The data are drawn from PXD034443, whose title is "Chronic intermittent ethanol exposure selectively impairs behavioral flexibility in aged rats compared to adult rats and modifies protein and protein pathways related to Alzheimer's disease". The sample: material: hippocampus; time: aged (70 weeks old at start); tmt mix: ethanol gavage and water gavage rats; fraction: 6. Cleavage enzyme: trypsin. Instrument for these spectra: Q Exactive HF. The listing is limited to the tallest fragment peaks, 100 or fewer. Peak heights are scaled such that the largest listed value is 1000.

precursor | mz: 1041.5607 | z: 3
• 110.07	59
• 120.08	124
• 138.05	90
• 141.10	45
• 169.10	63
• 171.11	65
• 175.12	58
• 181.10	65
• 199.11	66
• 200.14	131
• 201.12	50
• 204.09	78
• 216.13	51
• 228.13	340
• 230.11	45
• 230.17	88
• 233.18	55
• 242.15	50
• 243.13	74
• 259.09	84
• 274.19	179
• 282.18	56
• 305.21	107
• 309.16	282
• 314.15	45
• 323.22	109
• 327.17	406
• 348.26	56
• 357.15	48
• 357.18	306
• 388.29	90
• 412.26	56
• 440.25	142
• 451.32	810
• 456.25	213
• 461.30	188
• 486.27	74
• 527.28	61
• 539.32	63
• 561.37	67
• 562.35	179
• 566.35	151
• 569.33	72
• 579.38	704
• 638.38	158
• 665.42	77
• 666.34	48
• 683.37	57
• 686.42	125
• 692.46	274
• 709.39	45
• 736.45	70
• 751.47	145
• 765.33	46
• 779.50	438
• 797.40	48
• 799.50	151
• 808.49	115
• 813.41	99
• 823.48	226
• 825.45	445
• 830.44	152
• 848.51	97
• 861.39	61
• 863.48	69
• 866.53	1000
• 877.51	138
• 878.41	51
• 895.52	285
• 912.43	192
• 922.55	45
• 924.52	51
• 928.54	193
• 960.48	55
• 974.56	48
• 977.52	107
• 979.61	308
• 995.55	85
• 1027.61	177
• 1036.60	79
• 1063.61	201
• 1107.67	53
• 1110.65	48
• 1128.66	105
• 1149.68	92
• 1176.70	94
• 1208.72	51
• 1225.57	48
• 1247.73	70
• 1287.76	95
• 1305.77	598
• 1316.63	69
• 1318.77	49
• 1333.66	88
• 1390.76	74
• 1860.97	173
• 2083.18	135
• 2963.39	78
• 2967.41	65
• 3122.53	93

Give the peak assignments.
451.32 y1, 579.38 y2, 692.46 y3, 779.50 y4, 866.53 y5, 979.61 y6, 1107.67 y7, 1208.72 y8, 1305.77 y9, 895.52 y13++, 228.13 b2, 357.18 b3, 456.25 b4, 569.33 b5, 683.37 b6, 830.44 b7, 1333.66 b11, 561.37 y2-H2O, 562.35 y2-NH3, 848.51 y5-H2O, 1287.76 y9-H2O, 666.34 b6-NH3, 813.41 b7-NH3, 960.48 b8-NH3, 1316.63 b11-NH3, 200.14 a2, 171.11 internal-PT-CO, 181.10 internal-PT-H2O, 199.11 internal-PT, 201.12 internal-IS, 230.11 internal-TQ, 242.15 internal-QI, 243.13 internal-LE, 259.09 internal-EE, 309.16 internal-PTQ-H2O, 327.17 internal-PTQ, 357.15 internal-NNQ, 440.25 internal-LPTQ, 527.28 internal-PTQIS, 120.08 immonium F, 305.21 whole tag

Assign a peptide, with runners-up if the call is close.
#1 NLEVLNFFNNQIEELPTQISSLQK(tmtpro) [0.99]

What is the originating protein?
Ras suppressor protein 1 (Rsu1, A0A8I5ZQM5), residues 64 to 87 (other genes whose proteins hold it: 1).

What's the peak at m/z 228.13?
The annotation at m/z 228.13 is b2, which stands for the first 2 residues (NL), charge 1+.